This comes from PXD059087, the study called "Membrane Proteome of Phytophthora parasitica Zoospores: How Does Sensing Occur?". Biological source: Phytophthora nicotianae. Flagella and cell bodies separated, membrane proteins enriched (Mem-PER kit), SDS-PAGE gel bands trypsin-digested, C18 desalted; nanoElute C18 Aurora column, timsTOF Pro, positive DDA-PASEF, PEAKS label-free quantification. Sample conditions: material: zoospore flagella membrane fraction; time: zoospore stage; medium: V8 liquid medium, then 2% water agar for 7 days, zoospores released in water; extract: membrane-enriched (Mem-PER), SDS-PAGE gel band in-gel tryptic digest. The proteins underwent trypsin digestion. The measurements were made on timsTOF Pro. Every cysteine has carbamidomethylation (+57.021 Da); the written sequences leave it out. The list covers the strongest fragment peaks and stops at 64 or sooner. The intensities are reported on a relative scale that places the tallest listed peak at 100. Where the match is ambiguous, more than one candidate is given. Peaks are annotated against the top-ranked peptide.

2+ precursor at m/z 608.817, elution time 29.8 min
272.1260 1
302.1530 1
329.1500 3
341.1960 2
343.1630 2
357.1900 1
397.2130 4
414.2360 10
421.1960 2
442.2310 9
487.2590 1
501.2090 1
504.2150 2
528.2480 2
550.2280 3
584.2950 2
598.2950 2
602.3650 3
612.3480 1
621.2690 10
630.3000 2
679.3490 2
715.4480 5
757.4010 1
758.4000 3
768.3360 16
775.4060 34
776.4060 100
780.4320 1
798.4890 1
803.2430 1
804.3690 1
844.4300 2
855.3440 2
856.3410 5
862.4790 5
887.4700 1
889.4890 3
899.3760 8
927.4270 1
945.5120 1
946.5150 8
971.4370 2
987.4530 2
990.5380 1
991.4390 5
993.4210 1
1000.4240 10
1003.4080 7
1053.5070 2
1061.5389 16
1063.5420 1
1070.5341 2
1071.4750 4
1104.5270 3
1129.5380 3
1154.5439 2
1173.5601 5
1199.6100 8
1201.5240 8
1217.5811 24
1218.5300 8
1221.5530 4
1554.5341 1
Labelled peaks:
ion	m/z
y7	775.4060
y9	945.5120
b3	272.1260
b4	329.1500
b5	442.2310
b11	1070.5341
y7-H2O	757.4010
a5	414.2360
Possible sequences:
1. GVDGIPALDMTK, probability 90%
Mods: none | Calculated monoisotopic mass: 1215.6169 Da | Explained intensity: 16% | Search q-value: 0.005 | Neutral mass: 1215.619 Da | Residues whose order the peaks leave open: G1-D3, P6-T11
Apparently also in the isolation window: FATMFAEMDR (2+), giving y5 621.2690, y6 768.3360, y7 899.3760, y8 1000.4240